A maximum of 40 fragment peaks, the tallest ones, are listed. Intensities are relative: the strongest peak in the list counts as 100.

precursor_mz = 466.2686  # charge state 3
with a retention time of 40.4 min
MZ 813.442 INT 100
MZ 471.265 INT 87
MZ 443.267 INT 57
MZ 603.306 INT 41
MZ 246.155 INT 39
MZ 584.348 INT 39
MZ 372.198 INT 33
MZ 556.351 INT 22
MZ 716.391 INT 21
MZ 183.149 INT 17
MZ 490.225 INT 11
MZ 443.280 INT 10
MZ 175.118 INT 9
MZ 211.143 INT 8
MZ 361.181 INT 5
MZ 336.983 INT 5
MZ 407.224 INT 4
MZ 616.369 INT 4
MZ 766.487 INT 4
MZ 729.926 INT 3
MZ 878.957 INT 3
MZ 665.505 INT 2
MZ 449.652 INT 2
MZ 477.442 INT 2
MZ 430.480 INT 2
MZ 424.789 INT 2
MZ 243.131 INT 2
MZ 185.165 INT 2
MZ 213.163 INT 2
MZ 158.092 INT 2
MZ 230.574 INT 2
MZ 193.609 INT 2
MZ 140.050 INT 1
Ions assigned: 175.118 [y1 +R]; 246.155 [y2 +A]; 361.181 [y3 +D]; 490.225 [y4 +E]; 603.306 [y5 +I]; 716.391 [y6 +I]; 813.442 [y7 +P]; 407.224 [y7++]; 372.198 [b3 +RTN]; 471.265 [b4 +V]; 584.348 [b5 +I]; 158.092 [y1-NH3]; 443.267 [a4]; 556.351 [a5]; 183.149 [int. IP-CO]; 211.143 [int. IP]; 243.131 [int. IE]
Top candidate: RTNVIPIIEDAR (prob. 99%)
Elemental formula: C60H105N19O19 | Monoisotopic mass: 1395.7834 Da | Bonds covered: 9 of 11 | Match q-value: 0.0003 | Order not fixed by the main ion series: R1-N3

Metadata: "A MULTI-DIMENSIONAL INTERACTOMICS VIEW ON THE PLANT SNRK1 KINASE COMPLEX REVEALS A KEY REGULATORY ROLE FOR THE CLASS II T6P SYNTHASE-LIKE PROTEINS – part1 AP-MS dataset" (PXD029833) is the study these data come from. The sample was prepared from Arabidopsis thaliana. Protease for the digest: trypsin.